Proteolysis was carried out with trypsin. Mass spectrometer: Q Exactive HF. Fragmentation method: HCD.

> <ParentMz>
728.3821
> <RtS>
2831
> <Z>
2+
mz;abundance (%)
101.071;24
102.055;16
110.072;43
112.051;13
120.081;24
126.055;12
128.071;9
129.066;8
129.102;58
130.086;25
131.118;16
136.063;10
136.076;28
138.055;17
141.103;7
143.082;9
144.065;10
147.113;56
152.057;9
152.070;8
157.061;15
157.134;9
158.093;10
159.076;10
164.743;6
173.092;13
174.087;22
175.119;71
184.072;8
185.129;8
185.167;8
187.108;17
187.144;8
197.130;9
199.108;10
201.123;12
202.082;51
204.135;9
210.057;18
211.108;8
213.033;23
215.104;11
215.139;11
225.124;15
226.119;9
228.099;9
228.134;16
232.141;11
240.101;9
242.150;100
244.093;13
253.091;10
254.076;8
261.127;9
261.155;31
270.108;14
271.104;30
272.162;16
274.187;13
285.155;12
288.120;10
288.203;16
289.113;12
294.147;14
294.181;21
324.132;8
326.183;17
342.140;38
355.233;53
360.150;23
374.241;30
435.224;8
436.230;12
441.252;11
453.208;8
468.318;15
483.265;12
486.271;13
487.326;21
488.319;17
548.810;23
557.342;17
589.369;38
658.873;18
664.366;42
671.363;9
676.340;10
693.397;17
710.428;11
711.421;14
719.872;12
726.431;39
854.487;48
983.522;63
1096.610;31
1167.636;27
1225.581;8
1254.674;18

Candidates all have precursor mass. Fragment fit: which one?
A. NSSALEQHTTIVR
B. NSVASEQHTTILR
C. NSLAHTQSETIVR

A, peptide NSSALEQHTTIVR. Series b and y, matched ions: 15 for A, 5 for B and 6 for C.

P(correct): 99%
Peak assignments: y1 175.12, y2 274.19, y4 488.32, y5 589.37, y6 726.43, y7 854.49, y8 983.52, y9 1096.61, y9++ 548.81, y10 1167.64, y11 1254.67, y12++ 671.36, b2 202.08, b3 289.11, b4 360.15, y1-NH3 158.09, y8-H2O++ 483.27, b2-H2O 184.07, b3-H2O 271.10, b4-H2O 342.14, a2 174.09, precursor-NH3++ 719.87, internal-SAL 272.16, imm Q 101.07, imm E 102.06, imm H 110.07